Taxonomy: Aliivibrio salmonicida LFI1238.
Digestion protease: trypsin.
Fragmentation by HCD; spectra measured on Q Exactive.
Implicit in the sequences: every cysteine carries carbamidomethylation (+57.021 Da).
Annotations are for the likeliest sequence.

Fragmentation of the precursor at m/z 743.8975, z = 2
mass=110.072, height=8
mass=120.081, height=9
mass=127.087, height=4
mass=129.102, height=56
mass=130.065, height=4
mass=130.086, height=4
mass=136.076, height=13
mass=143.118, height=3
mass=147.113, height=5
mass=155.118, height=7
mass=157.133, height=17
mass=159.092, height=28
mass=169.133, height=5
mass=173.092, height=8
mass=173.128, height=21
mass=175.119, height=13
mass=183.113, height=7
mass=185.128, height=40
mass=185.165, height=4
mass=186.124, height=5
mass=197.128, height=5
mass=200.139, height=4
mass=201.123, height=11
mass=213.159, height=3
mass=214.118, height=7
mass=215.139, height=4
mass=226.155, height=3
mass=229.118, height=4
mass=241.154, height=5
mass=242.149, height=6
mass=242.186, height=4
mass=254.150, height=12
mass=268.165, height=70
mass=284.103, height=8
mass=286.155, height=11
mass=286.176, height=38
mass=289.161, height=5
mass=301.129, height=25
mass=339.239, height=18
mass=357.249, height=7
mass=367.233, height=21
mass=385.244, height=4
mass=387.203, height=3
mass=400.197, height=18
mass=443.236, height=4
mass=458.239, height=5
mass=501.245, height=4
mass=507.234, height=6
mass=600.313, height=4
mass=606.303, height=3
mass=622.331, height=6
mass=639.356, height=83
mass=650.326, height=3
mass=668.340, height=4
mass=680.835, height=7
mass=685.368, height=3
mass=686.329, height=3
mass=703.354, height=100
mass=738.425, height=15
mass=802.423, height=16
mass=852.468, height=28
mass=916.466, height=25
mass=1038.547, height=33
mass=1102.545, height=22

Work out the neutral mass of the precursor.
The expression (m/z − 1.00728) × 2 evaluates to 1485.780 Da.

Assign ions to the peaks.
a2 157.133
immonium W 159.092
int VP-CO 169.133
int AT 173.092
int TV-CO 173.128
y1 175.119
int TV-H2O 183.113
b2 185.128
int NV-CO 186.124
int VP 197.128
int TV 201.123
int NV 214.118
b3-H2O 268.165
int VW 286.155
b3 286.176
y2 289.161
int WN 301.129
a4 357.249
b4-H2O 367.233
b4 385.244
int TVW 387.203
int VWN 400.197
y4-CH4SO 443.236
int ATVW 458.239
int TVWN 501.245
y4 507.234
y5 606.303
y6-CH4SO 639.356
b6-NH3 668.340
b6 685.368
y6-NH3 686.329
y6 703.354
y7-CH4SO 738.425
y7 802.423
y8-CH4SO 852.468
y8 916.466
y9-CH4SO 1038.547
y9 1102.545

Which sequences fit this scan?
IATVWNVPVAM(+15.99)NR
How sure: confident, 99%
Alternatives: none close

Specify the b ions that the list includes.
b2, b3, b4 and b6.

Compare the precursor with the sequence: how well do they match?
Calculated m/z: 743.8954; error: +2.8 ppm.

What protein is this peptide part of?
Methylglyoxal synthase (mgsA, B6EI79), residues 108 to 120.